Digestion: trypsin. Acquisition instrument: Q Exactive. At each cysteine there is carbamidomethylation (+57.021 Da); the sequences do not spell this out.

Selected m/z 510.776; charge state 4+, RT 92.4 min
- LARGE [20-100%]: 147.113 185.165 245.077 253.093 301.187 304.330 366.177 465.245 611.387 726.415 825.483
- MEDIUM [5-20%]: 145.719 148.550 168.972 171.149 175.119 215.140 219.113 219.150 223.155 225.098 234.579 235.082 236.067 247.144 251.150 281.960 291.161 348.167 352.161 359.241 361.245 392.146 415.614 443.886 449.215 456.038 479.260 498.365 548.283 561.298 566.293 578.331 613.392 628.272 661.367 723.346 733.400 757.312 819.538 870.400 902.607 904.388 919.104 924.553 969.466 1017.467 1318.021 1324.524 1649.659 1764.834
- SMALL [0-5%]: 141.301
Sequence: VIDHIFDEFVVDHLTIK
Certainty: 99%
Monoisotopic mass: 2039.0728 Da | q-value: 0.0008
Labelled peaks: int(IDH) = 366.177; a2 = 185.165; y6 = 726.415; y5 = 611.387; y1 = 147.113; y7 = 825.483; b4 = 465.245; b5 = 578.331; y3 = 361.245; y8 = 924.553; int(IDHI) = 479.260; int(VDH) = 352.161; int(FDE) = 392.146; b8 = 969.466